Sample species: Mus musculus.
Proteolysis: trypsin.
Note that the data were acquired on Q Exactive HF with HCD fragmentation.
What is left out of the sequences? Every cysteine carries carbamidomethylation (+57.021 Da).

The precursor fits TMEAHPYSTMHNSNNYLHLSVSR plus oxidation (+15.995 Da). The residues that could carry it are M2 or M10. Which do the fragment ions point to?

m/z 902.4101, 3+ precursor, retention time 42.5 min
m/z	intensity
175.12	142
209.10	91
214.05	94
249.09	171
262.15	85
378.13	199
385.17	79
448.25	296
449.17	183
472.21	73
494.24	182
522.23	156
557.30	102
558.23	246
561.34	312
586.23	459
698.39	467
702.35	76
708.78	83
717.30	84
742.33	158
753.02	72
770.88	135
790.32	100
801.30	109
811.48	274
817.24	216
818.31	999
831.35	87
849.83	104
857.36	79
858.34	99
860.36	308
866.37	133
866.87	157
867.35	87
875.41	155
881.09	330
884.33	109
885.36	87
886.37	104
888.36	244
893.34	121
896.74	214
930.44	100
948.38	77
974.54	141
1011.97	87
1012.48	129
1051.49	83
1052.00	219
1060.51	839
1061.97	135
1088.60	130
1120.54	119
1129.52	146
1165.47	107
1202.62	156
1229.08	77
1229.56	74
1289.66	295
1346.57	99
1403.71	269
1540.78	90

It sits on M2: TM[Oxidation]EAHPYSTMHNSNNYLHLSVSR. The ions b3+ at 378.13, b5+ at 586.23 and y18++ at 1060.51 fit M2 and not M10.

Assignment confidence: almost certain, 99%
Peak annotations: y1+ at 175.12; internal AH at 209.10; b2+ at 249.09; y2+ at 262.15; b3+ at 378.13; b4-CH4SO+ at 385.17; y4+ at 448.25; b4+ at 449.17; b5-CH4SO+ at 522.23; a5+ at 558.23; y5+ at 561.34; b5+ at 586.23; y6+ at 698.39; y12++ at 702.35; b12++ at 708.78; internal PYSTMH at 717.30; y13++ at 770.88; y7+ at 811.48; parent-CH4SO+++ at 881.09; parent-NH3+++ at 896.74; y16++ at 930.44; y8+ at 974.54; y17++ at 1011.97; y17++ 13C at 1012.48; y18-H2O++ at 1051.49; y18-NH3++ at 1052.00; y18++ at 1060.51; y9+ at 1088.60; b10+ at 1165.47; y10+ at 1202.62; y21++ at 1229.08; y11+ at 1289.66; y12+ at 1403.71; y13+ at 1540.78